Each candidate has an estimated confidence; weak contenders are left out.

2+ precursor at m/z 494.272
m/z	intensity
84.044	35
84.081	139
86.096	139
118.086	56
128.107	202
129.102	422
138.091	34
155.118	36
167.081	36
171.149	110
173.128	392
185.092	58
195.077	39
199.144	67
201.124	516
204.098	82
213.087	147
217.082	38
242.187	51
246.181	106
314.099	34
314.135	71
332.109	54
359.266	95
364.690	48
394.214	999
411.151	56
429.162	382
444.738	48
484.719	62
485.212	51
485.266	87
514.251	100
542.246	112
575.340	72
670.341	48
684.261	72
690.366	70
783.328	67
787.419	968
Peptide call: VTPDTDIKV (99%)
Modified residues: none; Monoisotopic mass: 986.5284 Da; Matched intensity: 77%; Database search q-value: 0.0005; Protein match: Nck-associated protein 1-like (NCKAP1L, P55160); Position in protein: 947-955; Protein's organism: Homo sapiens; Observed mass: 986.529 Da
Fragment assignments: 118.086 [y1 +V], 246.181 [y2 +K], 359.266 [y3 +I], 575.340 [y5 +TD], 690.366 [y6 +D], 787.419 [y7 +P], 394.214 [y7++], 444.738 [y8++ +T], 201.124 [b2 +VT], 514.251 [b5 +PDT], 173.128 [a2], 485.266 [p-H2O++], 185.092 [internal PD-CO], 213.087 [internal PD], 217.082 [internal DT], 242.187 [internal IK], 314.099 [internal DTD-H2O], 314.135 [internal TPD], 332.109 [internal DTD], 429.162 [internal PDTD], 542.246 [internal PDTDI], 670.341 [internal PDTDIK], 84.081 [imm K-NH3], 86.096 [imm L/I]

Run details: Biological source: Homo sapiens. The sample: run type: fraction series; strain: SK-N-MC expressing HLA-A*02:01; material: cells; health: Ewing sarcoma; treatment: interferon gamma; dose: 100 IU/mL; time: 24 h; extract: HLA class I peptides (bb7.2 immunoprecipitation); fraction: 4. Enzyme field: none; sample not digested. Mass spectrometer: Orbitrap Fusion. Fragmentation method: HCD.